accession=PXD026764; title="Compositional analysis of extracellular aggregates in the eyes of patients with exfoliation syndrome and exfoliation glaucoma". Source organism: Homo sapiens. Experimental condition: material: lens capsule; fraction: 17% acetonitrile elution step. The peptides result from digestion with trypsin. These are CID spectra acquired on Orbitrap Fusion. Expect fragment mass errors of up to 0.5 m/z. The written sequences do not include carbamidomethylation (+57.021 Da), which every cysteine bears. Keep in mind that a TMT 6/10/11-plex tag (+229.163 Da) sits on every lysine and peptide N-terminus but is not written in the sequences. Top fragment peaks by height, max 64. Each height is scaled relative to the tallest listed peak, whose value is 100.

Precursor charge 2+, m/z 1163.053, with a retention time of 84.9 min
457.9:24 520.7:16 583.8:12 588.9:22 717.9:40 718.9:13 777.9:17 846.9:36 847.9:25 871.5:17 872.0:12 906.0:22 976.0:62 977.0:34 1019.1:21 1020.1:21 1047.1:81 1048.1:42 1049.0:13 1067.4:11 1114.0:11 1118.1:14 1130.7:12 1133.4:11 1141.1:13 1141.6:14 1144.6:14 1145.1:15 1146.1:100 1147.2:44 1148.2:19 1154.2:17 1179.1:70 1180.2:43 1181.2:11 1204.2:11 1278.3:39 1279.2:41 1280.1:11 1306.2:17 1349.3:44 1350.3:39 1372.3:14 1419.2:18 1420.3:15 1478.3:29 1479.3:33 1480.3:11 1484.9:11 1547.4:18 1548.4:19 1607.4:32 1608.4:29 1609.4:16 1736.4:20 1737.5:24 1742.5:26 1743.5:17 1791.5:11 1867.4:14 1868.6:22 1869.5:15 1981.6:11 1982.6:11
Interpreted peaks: b8 at 1146.1 | b7 at 1047.1 | y9 at 1179.1 | b6 at 976.0 | y11 at 1349.3 | b8 iso1 at 1147.2 | y9 iso1 at 1180.2 | b7 iso1 at 1048.1 | b4 at 717.9 | y10 at 1278.3 | y11 iso1 at 1350.3 | b5 at 846.9 | b6 iso1 at 977.0 | y12 iso1 at 1479.3 | y13 at 1607.4 | y13 iso1 at 1608.4 | y12 at 1478.3 | b5 iso1 at 847.9 | y14 iso1 at 1737.5 | b2 at 457.9 | b3 at 588.9 | y7 at 906.0 | y8 or a7 at 1019.1 | y14 at 1736.4 | b11 iso1 at 1548.4 | b11 at 1547.4 | b10 at 1419.2 | b9 at 1306.2 | y6 at 777.9 | b10 iso1 at 1420.3 | a8 at 1118.1 | y15 at 1867.4 | b4 iso1 at 718.9 | b13 at 1791.5
Shortlist:
1. DLMEEEAVCLQMLEETR (99%)
PTMs: only the fixed ones
Calculated mass: 2324.0901 Da
Taxon: Homo sapiens